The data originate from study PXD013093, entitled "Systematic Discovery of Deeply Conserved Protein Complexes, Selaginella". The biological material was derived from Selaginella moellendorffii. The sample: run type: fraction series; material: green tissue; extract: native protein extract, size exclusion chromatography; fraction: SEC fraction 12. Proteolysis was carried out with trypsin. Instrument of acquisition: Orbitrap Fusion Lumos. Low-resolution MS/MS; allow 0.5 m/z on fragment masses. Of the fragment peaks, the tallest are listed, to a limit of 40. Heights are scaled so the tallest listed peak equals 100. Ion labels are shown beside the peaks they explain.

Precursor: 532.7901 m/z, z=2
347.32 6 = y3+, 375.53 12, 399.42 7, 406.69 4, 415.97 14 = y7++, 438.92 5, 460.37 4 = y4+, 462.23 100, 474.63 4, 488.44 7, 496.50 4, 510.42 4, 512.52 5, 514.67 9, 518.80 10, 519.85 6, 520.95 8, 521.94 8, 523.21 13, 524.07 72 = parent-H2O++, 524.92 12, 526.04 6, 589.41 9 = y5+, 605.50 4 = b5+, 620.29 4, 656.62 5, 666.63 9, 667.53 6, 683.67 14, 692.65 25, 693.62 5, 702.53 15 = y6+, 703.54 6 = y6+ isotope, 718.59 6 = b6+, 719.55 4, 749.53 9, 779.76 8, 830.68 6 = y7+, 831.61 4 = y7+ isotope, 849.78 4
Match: SFQLEITAR
Confidence: almost certain
Lower-ranked matches: none
Modifications: none; Elemental formula: C47H77N13O15; Calculated monoisotopic mass: 1063.5662 Da; Explained intensity: 32%; Backbone bonds with an ion: 5 of 8; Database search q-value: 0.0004; From protein: Pentacotripeptide-repeat region of PRORP domain-containing protein (SELMODRAFT_415910, D8RYK5); Location: 221-229; Species: Selaginella moellendorffii; Residues whose order the peaks leave open: S1-F2, T7-R9